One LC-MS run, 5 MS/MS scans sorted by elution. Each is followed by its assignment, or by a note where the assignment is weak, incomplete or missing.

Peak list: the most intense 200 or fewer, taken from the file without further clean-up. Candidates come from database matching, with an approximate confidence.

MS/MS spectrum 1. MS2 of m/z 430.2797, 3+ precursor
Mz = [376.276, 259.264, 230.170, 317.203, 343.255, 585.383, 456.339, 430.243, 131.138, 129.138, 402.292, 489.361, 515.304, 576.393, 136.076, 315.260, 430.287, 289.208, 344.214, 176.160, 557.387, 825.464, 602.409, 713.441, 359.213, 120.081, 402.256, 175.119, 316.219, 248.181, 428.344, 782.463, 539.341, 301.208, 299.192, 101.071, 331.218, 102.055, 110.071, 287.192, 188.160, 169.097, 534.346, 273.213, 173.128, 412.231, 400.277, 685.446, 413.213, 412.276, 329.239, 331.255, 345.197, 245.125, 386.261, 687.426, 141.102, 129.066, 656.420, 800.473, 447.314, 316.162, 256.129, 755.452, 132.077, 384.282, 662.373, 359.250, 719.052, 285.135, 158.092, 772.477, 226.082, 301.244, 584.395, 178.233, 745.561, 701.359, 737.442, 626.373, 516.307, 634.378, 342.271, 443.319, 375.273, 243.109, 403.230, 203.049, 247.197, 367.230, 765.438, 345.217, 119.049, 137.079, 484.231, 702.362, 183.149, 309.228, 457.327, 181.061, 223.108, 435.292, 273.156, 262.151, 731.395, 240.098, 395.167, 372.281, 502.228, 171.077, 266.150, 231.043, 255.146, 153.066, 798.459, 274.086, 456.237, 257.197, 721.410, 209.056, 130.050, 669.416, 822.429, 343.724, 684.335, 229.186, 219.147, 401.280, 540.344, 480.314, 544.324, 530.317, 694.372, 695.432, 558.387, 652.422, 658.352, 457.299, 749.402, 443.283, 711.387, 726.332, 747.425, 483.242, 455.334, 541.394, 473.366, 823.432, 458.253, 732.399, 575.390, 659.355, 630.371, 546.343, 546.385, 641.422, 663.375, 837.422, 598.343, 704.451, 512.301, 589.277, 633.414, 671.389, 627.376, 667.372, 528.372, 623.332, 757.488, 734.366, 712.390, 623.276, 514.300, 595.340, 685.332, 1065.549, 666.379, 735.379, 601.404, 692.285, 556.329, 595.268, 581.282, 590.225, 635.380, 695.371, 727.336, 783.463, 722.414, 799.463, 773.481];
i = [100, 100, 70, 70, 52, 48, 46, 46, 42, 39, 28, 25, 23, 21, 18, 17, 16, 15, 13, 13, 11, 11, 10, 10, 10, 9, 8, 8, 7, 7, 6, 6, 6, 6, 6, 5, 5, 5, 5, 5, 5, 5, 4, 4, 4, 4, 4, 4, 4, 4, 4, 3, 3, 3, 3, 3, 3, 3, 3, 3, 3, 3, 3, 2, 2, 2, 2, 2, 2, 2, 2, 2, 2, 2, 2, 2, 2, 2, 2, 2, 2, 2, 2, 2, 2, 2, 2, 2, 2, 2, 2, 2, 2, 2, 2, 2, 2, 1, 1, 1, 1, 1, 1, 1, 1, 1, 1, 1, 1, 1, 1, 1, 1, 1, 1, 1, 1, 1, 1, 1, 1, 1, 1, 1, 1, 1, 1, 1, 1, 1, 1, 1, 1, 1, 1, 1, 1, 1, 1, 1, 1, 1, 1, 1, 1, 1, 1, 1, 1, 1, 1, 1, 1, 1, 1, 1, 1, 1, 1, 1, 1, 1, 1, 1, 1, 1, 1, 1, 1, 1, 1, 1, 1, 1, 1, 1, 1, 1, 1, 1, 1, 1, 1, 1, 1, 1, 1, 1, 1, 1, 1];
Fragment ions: 101.071 -> Imm-Q | 102.055 -> Imm-E | 129.138 -> reporter | 131.138 -> reporter | 230.170 -> tag ion | 315.260 -> a1 | 343.255 -> b1 | 343.724 -> y4-H2O^2 | 344.214 -> y4-NH3^2 | 359.250 -> y1-NH3 | 376.276 -> y1 | 428.344 -> a2 | 456.339 -> b2 | 489.361 -> y2 | 557.387 -> a3 | 558.387 -> y3-H2O | 576.393 -> y3 | 585.383 -> b3 | 685.446 -> a4 | 687.426 -> y4-NH3 | 695.432 -> b4-H2O | 704.451 -> y4 | 713.441 -> b4 | 772.477 -> a5 | 773.481 -> a5+i | 782.463 -> b5-H2O | 783.463 -> b5-H2O+i | 800.473 -> b5
Leading candidate: (tmt)-LLEQSLK(tmt) (85%)
Mods: a TMT 6/10/11-plex tag on the N-terminus and a TMT 6/10/11-plex tag on K7; Chemical formula: C53[13C]8H107N11[15N]2O16; Bond coverage: 6 of 6; Observed mass: 1287.817 Da

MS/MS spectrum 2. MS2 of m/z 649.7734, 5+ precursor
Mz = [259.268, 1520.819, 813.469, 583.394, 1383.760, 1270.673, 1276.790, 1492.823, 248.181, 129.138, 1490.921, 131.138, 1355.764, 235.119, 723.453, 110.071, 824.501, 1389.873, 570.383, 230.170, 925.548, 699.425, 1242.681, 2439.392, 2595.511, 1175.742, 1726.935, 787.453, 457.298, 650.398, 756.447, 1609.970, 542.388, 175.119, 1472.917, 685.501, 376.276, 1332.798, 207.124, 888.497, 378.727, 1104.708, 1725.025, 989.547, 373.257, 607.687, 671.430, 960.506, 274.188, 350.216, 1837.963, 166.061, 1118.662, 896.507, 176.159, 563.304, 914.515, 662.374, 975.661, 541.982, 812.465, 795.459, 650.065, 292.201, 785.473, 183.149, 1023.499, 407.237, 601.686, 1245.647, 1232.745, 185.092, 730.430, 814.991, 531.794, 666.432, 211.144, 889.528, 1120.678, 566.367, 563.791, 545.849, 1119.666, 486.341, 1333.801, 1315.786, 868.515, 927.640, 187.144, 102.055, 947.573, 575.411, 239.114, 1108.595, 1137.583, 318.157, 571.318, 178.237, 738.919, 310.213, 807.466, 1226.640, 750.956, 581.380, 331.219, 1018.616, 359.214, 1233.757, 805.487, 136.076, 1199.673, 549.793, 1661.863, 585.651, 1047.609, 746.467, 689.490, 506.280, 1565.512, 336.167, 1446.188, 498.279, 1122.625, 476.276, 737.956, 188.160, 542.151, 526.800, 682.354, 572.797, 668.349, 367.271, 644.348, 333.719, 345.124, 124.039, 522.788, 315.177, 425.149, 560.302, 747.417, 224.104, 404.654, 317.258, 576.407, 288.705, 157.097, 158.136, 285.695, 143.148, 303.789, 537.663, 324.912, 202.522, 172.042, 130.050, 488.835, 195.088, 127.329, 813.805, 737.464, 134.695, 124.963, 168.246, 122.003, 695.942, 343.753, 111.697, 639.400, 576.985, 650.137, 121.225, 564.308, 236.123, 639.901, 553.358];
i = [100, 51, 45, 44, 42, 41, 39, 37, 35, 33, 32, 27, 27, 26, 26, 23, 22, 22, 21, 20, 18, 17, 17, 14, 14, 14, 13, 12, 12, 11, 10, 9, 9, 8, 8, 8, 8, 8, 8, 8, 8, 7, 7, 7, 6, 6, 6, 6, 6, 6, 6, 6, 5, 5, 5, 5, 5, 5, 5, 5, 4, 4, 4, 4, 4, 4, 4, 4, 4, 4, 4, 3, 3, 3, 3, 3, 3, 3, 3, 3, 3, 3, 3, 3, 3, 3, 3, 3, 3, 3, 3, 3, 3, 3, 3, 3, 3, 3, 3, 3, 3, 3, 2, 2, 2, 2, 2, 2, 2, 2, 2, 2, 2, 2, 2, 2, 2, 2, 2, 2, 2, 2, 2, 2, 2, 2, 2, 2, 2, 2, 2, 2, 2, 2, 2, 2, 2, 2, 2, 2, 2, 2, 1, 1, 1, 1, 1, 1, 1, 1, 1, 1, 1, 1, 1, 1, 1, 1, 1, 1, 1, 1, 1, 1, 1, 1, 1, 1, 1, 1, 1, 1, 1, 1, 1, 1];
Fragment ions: no assignments
Leading candidate: no peptide assigned
Observed mass: 3243.831 Da

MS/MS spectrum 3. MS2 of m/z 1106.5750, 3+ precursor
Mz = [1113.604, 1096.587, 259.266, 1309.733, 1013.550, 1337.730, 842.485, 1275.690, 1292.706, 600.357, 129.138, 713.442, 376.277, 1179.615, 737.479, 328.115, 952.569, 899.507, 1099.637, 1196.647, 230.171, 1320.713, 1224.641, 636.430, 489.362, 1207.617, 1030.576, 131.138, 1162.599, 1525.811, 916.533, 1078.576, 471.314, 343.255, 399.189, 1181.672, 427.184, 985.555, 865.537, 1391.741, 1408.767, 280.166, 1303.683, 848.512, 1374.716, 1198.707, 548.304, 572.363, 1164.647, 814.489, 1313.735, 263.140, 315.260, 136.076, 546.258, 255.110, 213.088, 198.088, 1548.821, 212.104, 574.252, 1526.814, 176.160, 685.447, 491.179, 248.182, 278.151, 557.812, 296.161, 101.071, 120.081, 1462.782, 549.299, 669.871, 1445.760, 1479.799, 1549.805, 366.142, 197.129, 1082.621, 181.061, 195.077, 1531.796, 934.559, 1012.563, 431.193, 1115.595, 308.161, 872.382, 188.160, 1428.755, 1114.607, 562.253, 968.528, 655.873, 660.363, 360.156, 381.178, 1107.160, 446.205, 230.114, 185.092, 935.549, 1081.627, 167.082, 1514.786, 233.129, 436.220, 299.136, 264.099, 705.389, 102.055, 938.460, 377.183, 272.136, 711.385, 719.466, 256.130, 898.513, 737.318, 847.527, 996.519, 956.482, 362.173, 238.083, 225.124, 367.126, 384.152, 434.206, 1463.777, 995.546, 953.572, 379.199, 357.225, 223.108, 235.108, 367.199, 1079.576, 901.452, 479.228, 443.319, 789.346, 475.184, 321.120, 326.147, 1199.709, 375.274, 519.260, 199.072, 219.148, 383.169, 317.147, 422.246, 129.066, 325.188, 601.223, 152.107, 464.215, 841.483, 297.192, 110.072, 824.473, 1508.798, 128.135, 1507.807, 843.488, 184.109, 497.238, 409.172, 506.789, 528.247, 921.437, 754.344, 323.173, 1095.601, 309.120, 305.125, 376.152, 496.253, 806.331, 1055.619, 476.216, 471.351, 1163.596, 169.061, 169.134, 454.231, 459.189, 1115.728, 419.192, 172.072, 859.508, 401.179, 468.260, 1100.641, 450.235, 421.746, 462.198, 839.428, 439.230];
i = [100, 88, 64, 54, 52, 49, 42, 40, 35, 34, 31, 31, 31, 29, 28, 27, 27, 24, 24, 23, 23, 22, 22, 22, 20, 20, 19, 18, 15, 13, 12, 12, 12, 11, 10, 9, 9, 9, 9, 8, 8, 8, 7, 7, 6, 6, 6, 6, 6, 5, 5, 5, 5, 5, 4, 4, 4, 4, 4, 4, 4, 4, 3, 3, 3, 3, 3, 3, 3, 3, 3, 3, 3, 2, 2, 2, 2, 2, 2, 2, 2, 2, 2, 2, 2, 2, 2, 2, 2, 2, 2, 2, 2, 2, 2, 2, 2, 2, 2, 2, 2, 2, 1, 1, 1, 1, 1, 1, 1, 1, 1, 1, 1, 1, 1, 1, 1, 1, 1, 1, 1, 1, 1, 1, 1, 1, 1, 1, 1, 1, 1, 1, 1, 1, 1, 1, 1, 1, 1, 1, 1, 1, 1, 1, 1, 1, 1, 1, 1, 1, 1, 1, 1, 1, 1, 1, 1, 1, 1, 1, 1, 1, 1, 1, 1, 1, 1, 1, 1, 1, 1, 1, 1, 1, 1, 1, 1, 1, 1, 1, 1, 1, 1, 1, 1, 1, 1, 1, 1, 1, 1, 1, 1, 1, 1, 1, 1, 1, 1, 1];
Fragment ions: no assignments
Leading candidate: no peptide assigned
Observed mass: 3316.703 Da

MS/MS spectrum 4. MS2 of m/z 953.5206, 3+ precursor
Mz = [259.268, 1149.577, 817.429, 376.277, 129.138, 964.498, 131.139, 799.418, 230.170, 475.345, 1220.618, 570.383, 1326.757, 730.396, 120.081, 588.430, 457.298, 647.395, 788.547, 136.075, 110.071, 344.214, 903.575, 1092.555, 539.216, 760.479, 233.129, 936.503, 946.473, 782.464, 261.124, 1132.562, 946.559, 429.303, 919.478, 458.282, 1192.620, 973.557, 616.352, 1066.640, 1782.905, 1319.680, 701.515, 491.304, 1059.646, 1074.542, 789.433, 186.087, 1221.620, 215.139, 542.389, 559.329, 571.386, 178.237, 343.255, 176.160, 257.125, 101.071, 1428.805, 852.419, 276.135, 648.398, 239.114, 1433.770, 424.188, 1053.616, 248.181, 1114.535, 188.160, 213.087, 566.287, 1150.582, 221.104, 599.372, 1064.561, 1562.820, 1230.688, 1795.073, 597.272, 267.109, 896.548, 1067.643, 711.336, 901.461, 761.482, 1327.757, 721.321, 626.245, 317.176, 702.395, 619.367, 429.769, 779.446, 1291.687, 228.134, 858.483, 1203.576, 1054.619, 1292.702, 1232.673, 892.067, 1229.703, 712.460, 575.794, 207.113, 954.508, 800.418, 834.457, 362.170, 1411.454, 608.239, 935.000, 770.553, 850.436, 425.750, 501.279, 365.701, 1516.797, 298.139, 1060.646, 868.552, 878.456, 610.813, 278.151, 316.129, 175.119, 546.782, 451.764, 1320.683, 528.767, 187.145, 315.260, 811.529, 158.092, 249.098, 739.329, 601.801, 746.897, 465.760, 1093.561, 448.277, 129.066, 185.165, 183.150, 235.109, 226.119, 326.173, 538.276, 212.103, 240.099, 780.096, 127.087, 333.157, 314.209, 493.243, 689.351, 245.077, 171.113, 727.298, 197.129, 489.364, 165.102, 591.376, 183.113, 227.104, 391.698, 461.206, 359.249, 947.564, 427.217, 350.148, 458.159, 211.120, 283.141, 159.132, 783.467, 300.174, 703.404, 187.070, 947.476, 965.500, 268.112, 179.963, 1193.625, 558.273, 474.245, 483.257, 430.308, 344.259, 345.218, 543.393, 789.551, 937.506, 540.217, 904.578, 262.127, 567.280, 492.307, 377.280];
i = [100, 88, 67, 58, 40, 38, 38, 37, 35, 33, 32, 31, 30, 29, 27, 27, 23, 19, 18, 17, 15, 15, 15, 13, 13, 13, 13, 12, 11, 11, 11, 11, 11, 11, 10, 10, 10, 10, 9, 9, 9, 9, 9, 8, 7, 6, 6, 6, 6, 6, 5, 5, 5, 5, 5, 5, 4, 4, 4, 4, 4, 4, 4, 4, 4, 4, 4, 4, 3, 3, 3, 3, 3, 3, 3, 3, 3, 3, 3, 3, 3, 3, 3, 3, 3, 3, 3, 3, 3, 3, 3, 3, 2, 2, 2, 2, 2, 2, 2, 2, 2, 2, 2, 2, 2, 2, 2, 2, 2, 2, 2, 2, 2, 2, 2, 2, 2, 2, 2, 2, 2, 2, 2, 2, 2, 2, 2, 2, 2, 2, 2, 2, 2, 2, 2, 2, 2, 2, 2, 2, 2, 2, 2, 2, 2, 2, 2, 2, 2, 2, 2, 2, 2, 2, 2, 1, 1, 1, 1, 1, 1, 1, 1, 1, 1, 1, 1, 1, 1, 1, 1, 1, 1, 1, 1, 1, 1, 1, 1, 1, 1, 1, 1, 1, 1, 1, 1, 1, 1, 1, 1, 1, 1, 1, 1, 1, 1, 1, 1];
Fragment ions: 110.071 -> Imm-H | 129.138 -> reporter | 131.139 -> reporter | 136.075 -> Imm-Y | 230.170 -> tag ion | 326.173 -> int(IPD) | 344.214 -> b1 | 345.218 -> b1+i | 359.249 -> y1-NH3 | 376.277 -> y1 | 377.280 -> y1+i | 427.217 -> int(PDLT) | 429.303 -> a2 | 430.308 -> a2+i | 457.298 -> b2 | 491.304 -> y2 | 492.307 -> y2+i | 538.276 -> int(HTLW) | 542.389 -> a3 | 543.393 -> a3+i | 570.383 -> b3 | 571.386 -> b3+i | 647.395 -> y4 | 648.398 -> y4+i | 760.479 -> y5 | 761.482 -> y5+i | 782.464 -> b5 | 783.467 -> b5+i | 946.559 -> y6 | 947.564 -> y6+i | 1053.616 -> b8 | 1054.619 -> b8+i | 1059.646 -> y7 | 1060.646 -> y7+i | 1192.620 -> y19-H2O^2
Leading candidate: (tmt)-NLIPDLTGYTDEHTLWIGVDK(tmt) (95%)
Mods: a TMT 6/10/11-plex tag on the N-terminus and a TMT 6/10/11-plex tag on K21; Chemical formula: C125[13C]8H206N28[15N]2O39; Bond coverage: 11 of 20; Observed mass: 2857.540 Da

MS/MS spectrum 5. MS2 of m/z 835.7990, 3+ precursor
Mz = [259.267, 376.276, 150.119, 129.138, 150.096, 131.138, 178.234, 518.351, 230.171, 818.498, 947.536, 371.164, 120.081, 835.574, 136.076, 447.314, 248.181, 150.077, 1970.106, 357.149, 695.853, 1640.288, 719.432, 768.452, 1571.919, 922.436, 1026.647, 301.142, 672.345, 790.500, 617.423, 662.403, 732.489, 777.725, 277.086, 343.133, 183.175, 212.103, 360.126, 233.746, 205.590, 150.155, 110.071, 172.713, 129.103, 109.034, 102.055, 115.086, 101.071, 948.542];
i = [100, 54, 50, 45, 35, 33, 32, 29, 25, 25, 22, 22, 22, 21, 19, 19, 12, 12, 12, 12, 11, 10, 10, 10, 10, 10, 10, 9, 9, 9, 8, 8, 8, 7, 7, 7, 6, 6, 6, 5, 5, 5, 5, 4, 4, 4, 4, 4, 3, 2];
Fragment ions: no assignments
Leading candidate: no confident match
Observed mass: 2504.375 Da

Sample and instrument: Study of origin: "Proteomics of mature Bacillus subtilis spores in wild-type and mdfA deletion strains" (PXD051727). Source species: Bacillus subtilis PY79. Experimental condition: strain: PY79; material: mature spores; extract: high pH reversed-phase peptide fraction; fraction: 5. For digestion, trypsin was used. Note that the instrument was Orbitrap Fusion.